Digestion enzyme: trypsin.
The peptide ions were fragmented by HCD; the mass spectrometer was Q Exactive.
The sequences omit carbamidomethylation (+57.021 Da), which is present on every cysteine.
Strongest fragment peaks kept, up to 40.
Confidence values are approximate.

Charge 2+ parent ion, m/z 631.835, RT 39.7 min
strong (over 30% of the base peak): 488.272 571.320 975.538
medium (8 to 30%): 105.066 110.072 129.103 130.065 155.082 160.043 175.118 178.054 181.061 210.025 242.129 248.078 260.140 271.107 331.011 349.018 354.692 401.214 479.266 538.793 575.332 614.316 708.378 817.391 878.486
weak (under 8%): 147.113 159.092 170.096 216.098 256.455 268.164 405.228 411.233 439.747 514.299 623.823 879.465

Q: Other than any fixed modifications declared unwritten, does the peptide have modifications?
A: The answer is no.

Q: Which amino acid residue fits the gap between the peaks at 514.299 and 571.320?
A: The peaks are 57.021 apart, matching glycine (G) with residue mass 57.021.

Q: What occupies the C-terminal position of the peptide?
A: Arginine [R].

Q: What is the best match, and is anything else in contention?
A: WTPGLHGLPER, probability 99%

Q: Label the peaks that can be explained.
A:
110.072 → imm H
155.082 → PG internal
159.092 → imm W
175.118 → y1
260.140 → a2
268.164 → PGL internal
354.692 → y6 2+
401.214 → y3
411.233 → y7 2+
439.747 → y8 2+
479.266 → y9-H2O 2+
488.272 → y9 2+
514.299 → y4
538.793 → y10 2+
571.320 → y5
575.332 → PGLHGL internal
708.378 → y6
878.486 → y8
975.538 → y9